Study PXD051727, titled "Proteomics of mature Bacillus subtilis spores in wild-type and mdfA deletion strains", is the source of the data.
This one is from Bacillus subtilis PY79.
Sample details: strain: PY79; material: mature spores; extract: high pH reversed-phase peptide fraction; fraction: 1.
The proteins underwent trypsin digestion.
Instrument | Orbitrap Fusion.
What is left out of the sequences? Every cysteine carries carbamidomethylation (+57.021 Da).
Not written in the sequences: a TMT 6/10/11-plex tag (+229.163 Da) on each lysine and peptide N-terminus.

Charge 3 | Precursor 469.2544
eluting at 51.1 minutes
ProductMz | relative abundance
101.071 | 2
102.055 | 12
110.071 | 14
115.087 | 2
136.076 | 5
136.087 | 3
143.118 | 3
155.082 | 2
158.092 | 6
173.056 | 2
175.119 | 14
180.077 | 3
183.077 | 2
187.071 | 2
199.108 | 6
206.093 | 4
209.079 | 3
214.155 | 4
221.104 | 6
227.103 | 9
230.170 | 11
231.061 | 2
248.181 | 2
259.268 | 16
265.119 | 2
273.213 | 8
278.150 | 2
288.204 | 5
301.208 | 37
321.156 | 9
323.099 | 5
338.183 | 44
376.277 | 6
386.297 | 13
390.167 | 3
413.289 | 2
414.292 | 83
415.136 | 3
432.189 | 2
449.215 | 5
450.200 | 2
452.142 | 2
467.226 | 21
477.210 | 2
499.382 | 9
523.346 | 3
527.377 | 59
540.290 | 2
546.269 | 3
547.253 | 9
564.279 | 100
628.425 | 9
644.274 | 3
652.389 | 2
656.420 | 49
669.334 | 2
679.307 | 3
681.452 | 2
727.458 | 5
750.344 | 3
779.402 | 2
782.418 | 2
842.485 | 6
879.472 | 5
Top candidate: ALLEADPEYR
Confidence: 99%
Close rivals: none
Matched intensity: 82%
Bond coverage: 9 of 9
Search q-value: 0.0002
Protein: Small ribosomal subunit protein uS9 (rpsI, P21470)
Location: 86-95
Order not fixed by the main ion series: none
Fragment assignments: 102.055 [E immonium] | 136.076 [Y immonium] | 158.092 [y(1)-NH3] | 175.119 [y(1)] | 187.071 [internal-AD] | 199.108 [internal-PE-CO] | 227.103 [internal-PE] | 230.170 [whole tag] | 273.213 [a(1)] | 301.208 [b(1)] | 321.156 [y(2)-NH3] | 338.183 [y(2)] | 386.297 [a(2)] | 390.167 [internal-PEY] | 414.292 [b(2)] | 449.215 [y(3)-H2O] | 450.200 [y(3)-NH3] | 467.226 [y(3)] | 499.382 [a(3)] | 527.377 [b(3)] | 546.269 [y(4)-H2O] | 547.253 [y(4)-NH3] | 564.279 [y(4)] | 628.425 [a(4)] | 656.420 [b(4)] | 679.307 [y(5)] | 727.458 [b(5)] | 750.344 [y(6)] | 842.485 [b(6)]